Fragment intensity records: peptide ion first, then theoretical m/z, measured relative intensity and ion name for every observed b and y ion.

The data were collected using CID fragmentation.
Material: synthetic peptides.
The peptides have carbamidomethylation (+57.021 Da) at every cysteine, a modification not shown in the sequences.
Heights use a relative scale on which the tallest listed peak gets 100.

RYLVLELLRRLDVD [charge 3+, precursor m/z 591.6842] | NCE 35
[217.132, 1] <b3^2+>; [233.113, 5] <y2>; [320.172, 3] <b2>;
[323.208, 2] <b5^2+>; [348.140, 4] <y3>; [387.217, 5] <y6^2+>;
[433.256, 10] <b3>; [444.271, 10] <b7^2+>; [461.224, 10] <y4>;
[500.301, 100] <y8^2+>; [500.813, 50] <b8^2+>; [532.324, 22] <b4>;
[617.325, 11] <y5>; [621.364, 2] <y10^2+>; [645.408, 16] <b5>;
[670.898, 10] <y11^2+>; [713.456, 6] <b11^2+>; [727.440, 23] <y12^2+>;
[770.970, 5] <b12^2+>; [773.426, 3] <y6>; [774.451, 81] <b6>;
[808.972, 67] <y13^2+>; [820.504, 3] <b13^2+>; [886.510, 1] <y7>;
[887.535, 7] <b7>; [999.595, 1] <y8>; [1000.619, 2] <b8>;
[1128.637, 1] <y9>; [1241.721, 1] <y10>; [1312.821, 1] <b10>

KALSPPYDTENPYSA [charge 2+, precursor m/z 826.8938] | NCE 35
[313.223, 5] <b3>; [340.150, 2] <y3>; [379.216, 1] <b7^2+>;
[400.255, 42] <b4>; [436.729, 1] <b8^2+>; [437.203, 39] <y4>;
[487.253, 7] <b9^2+>; [497.308, 6] <b5>; [551.246, 13] <y5>;
[594.361, 2] <b6>; [608.796, 6] <b11^2+>; [657.322, 17] <b12^2+>;
[680.289, 5] <y6>; [738.854, 48] <b13^2+>; [757.424, 15] <b7>;
[781.336, 17] <y7>; [782.370, 100] <b14^2+>; [872.451, 16] <b8>;
[896.363, 10] <y8>; [973.499, 7] <b9>; [1059.427, 3] <y9>;
[1102.542, 26] <b10>; [1156.479, 5] <y10>; [1216.584, 93] <b11>;
[1253.532, 75] <y11>; [1313.637, 1] <b12>; [1340.564, 14] <y12>;
[1453.648, 2] <y13>; [1476.701, 3] <b13>; [1524.685, 1] <y14>

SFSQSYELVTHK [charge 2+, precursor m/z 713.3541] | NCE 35
[235.108, 13] <b2>; [284.172, 6] <y2>; [322.140, 9] <b3>;
[363.711, 3] <y6^2+>; [385.219, 37] <y3>; [445.243, 8] <y7^2+>;
[450.198, 6] <b4>; [484.288, 32] <y4>; [537.230, 14] <b5>;
[552.788, 9] <y9^2+>; [596.304, 100] <y10^2+>; [597.372, 55] <y5>;
[640.301, 2] <b11^2+>; [700.294, 6] <b6>; [726.414, 23] <y6>;
[829.336, 7] <b7>; [889.478, 45] <y7>; [942.420, 8] <b8>;
[976.510, 85] <y8>; [1041.489, 20] <b9>; [1104.568, 13] <y9>;
[1142.536, 9] <b10>; [1191.600, 38] <y10>; [1279.595, 15] <b11>